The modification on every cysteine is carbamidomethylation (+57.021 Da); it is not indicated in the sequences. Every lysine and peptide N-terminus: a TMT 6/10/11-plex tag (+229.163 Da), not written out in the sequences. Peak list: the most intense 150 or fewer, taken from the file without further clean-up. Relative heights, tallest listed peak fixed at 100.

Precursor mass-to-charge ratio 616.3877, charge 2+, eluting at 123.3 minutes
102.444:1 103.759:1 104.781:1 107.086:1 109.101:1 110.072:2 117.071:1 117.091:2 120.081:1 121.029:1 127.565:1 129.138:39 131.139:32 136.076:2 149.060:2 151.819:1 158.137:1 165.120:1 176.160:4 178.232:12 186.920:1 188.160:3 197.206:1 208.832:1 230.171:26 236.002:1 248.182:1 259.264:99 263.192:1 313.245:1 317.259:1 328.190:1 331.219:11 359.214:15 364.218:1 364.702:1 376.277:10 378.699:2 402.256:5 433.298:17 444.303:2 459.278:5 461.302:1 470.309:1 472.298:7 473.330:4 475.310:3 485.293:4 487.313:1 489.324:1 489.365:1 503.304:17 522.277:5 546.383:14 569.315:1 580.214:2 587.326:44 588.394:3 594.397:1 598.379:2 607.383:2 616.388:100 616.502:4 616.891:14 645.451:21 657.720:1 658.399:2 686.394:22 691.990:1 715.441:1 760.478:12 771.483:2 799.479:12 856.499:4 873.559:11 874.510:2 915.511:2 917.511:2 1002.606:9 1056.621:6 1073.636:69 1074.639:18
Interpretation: ELDVLGK, probability 99%
Modifications: only the fixed ones
Chemical formula: C50[13C]8H100N10[15N]2O16
Calculated monoisotopic mass: 1230.7589 Da
Explained intensity: 57%
Backbone bonds with an ion: 6 of 6
From protein: Phosphoglycerate kinase (pgk, P40924)
Position in protein: 174-180
Species: Bacillus subtilis
Neutral mass: 1230.761 Da
Stretches of unproven order: none
Matched peaks: 129.138 [reporter ion] | 131.139 [reporter ion] | 230.171 [cleaved tag] | 328.190 [internal-LDV] | 331.219 [a1+] | 359.214 [b1+] | 376.277 [y1+] | 433.298 [y2+] | 444.303 [a2+] | 472.298 [b2+] | 546.383 [y3+] | 569.315 [b3-H2O+] | 587.326 [b3+] | 607.383 [parent-H2O++] | 616.388 [parent++] | 616.891 [parent++ 13C] | 645.451 [y4+] | 658.399 [a4+] | 686.394 [b4+] | 760.478 [y5+] | 771.483 [a5+] | 799.479 [b5+] | 856.499 [b6+] | 873.559 [y6+]

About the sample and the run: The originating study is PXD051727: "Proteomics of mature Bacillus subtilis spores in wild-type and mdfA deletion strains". Taxon: Bacillus subtilis PY79. Sample details: strain: PY79; material: mature spores; extract: high pH reversed-phase peptide fraction; fraction: 3. enzyme=trypsin. Run on Orbitrap Fusion.